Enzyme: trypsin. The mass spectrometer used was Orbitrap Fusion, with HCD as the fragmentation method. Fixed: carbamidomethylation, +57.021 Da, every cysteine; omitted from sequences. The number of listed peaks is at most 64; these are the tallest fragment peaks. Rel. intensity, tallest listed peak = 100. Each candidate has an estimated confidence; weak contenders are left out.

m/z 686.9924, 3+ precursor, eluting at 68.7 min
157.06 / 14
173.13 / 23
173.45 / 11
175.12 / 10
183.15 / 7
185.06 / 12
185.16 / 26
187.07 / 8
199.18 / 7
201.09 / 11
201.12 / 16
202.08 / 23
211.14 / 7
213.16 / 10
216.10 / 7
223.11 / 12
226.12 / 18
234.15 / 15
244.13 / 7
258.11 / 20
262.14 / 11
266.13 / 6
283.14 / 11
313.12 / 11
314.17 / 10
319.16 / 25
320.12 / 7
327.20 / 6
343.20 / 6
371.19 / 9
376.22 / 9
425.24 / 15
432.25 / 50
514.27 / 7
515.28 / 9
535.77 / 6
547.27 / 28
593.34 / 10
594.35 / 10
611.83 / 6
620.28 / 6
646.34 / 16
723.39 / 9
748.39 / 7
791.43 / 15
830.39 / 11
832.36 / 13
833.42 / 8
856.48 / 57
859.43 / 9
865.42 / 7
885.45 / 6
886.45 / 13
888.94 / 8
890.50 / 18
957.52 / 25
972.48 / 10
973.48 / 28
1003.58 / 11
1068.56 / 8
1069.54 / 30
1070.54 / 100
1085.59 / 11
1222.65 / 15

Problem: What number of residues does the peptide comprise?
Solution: Residue count: 18.

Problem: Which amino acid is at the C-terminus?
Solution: The residue is lysine (K).

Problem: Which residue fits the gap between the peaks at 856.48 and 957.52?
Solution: Gap 101.04: threonine (T), residue mass 101.05.

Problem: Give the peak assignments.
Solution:
262.14,y2 +DK
319.16,y3 +G
432.25,y4 +L
547.27,y5 +D
646.34,y6 +V
856.48,y8 +PL
957.52,y9 +T
1085.59,y10 +Q
1222.65,y11 +H
611.83,y11^2
748.39,y13^2 +CL
865.42,y15^2 +SM(+15.99)
202.08,b2 +SN
244.13,y2-H2O
1068.56,y10-NH3
833.42,y15-CH4SO^2
185.06,b2-NH3
313.12,b3-NH3
425.24,internal PLVD

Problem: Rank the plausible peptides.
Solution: SNQSM(+15.99)CLHQTPLVDLGDK
ID confidence: secure, 99%

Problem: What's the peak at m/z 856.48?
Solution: mz=856.48; ion=y8; description=the last 8 residues (PLVDLGDK), charge 1+

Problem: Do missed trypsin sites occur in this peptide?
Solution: No missed sites.

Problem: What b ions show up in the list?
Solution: b2.

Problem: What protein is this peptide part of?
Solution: DNA-directed RNA polymerase subunit beta (rpoB, Q8RHI6), residues 710 to 727.